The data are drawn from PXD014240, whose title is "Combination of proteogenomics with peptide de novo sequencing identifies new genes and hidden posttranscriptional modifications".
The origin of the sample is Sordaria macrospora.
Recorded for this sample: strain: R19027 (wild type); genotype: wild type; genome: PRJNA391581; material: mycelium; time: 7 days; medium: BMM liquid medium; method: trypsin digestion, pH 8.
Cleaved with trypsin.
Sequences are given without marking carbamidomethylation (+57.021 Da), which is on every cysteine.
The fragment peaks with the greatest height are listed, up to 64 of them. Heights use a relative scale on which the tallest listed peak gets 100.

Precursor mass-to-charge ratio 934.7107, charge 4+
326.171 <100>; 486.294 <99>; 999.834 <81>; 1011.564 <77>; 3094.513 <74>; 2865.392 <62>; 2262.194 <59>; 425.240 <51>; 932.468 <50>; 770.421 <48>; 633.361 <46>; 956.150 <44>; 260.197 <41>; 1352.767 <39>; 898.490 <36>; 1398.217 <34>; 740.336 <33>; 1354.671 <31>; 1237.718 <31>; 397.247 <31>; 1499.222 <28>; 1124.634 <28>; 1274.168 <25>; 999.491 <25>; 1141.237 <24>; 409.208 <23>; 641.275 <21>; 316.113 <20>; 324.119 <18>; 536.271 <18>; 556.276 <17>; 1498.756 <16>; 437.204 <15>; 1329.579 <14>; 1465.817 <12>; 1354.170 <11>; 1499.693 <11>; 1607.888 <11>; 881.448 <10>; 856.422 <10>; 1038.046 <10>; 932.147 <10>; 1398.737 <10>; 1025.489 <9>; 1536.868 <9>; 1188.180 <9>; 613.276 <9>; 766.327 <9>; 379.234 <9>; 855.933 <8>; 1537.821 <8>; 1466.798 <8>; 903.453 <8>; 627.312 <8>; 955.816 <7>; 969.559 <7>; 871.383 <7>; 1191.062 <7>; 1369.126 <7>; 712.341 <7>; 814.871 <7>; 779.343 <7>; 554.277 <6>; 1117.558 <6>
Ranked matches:
#1 GEEPDLVMASCGDISTHESLAAIDLLLQHFPELK	99%
PTMs: only the fixed ones; Formula: C163H259N41O55S2; Calculated mass: 3734.8172 Da; Precursor mass error: -0.9 ppm; Cleavages seen: 20 of 33; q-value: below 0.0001; Source protein: Phosphoketolase (SMACR_06396, A0A8S8ZI62); Protein positions: 636-669; Taxon: Sordaria macrospora; Precursor neutral mass: 3734.814 Da; Residues the ladder does not order: G1-E3, P4-L6, G12-I14, S15-L20, P31-E32, L33-K34
Matched peaks:
260.20,y2
316.11,b3
326.17,int PDL
425.24,int PDLV
486.29,y4
556.28,int PDLVM
613.28,a6
627.31,int PDLVMA
633.36,y5
641.28,b6
740.34,b7
770.42,y6
855.93,y31(4+)
871.38,b8
881.45,y7-17
898.49,y7
932.15,y25(3+)
955.82,y26(3+)
999.49,y27(3+)
999.83,y27(3+)+i
1011.56,y8
1124.63,y9
1237.72,y10
1274.17,y23(2+)
1352.77,y11
1354.17,y24(2+)
1354.67,y24(2+)+i
1465.82,y12
1498.76,y27(2+)
1536.87,y13
1607.89,y14
2262.19,y20
2865.39,y26